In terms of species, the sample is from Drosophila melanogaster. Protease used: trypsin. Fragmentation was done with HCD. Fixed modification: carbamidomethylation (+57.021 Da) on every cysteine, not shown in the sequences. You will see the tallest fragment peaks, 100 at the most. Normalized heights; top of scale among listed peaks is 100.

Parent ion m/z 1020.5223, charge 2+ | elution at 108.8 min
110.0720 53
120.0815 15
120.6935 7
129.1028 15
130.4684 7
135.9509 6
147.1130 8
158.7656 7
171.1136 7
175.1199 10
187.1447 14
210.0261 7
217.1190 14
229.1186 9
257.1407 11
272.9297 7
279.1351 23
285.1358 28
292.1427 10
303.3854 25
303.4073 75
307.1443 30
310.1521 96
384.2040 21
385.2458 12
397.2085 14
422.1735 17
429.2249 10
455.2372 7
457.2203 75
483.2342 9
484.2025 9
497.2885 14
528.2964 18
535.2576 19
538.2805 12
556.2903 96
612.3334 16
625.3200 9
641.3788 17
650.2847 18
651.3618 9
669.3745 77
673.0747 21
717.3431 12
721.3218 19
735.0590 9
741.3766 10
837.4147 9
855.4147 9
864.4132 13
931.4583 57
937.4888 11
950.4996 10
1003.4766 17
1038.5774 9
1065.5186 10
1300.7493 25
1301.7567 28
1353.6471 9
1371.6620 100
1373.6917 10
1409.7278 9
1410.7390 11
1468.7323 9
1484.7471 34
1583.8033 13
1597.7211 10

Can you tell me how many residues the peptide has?
Its length is 18 residues.

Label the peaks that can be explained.
y1 147.1130, y2 307.1443, y3 422.1735, y4 535.2576, y5 650.2847, y6 721.3218, y8 931.4583, y12 1371.6620, y13 1484.7471, y14 1583.8033, b3 310.1521, b4 457.2203, b5 556.2903, b6 669.3745, y1-H2O 129.1028, y12-H2O 1353.6471, b3-H2O 292.1427, b5-H2O 538.2805, b6-H2O 651.3618, a4 429.2249, a5 528.2964, a6 641.3788, int(DL) 229.1186, int(HF-CO) 257.1407, int(HF) 285.1358, int(HFV) 384.2040, int(PIAD) 397.2085, int(HFVL) 497.2885, int(PIADLD) 625.3200, Imm-H 110.0720, Imm-F 120.0815

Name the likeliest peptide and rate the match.
- TAHFVLPNTQPIADLDCK, very strong

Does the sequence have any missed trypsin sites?
None present.

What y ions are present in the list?
y1, y2, y3, y4, y5, y6, y8, y12, y13 and y14.